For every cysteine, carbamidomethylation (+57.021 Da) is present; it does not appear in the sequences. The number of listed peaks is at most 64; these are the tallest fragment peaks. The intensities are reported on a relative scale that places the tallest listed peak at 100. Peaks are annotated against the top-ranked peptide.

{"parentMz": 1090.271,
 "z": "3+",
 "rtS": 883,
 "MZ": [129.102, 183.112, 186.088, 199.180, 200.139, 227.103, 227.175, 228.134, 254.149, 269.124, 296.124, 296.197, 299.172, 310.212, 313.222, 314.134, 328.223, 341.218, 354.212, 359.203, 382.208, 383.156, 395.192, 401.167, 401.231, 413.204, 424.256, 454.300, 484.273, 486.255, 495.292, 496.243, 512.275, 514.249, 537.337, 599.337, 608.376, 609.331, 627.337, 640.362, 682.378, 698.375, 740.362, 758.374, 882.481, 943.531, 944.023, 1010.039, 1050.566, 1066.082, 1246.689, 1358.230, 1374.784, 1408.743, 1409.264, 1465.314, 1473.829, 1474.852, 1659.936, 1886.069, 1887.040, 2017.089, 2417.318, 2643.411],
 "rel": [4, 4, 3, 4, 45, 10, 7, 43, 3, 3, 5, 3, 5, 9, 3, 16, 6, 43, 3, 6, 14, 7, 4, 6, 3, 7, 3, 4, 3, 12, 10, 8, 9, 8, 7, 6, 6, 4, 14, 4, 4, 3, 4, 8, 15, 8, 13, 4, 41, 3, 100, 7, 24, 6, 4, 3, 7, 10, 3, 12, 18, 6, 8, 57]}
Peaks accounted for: 199.18 = int. IL-CO | 200.14 = a2 | 227.10 = int. PE | 227.18 = int. IL | 228.13 = b2 | 296.12 = int. PES-H2O | 299.17 = int. QAV | 310.21 = int. LLT-H2O | 313.22 = a3 | 314.13 = int. PES | 328.22 = int. LLT | 341.22 = b3 | 359.20 = y3 | 401.17 = int. PESS | 413.20 = int. PESV | 454.30 = b4 | 514.25 = int. PESSI | 537.34 = b5-H2O | 608.38 = b6-H2O | 627.34 = int. PESSIL | 640.36 = int. PESVVK | 882.48 = y8 | 943.53 = y18^2 | 1050.57 = y10 | 1246.69 = y12 | 1374.78 = y13 | 1659.94 = y16 | 2017.09 = y19 | 2417.32 = y23 | 2643.41 = y25
Top hit: NILLTAPESSILMPESVVKPVPAPQAVQPSR
Conf.: 90%
Monoisotopic mass: 3267.7901 Da | Matched intensity: 71% | Order taken from the database: N1-I2, T5-A6, P7-E8, S9-L12, P14-E15, S16-V18, P20-V21, P22-A23, P24-Q28, P29-R31

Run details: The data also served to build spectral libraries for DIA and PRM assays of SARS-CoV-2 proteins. The protease here was trypsin. The instrument used was Orbitrap Fusion Lumos.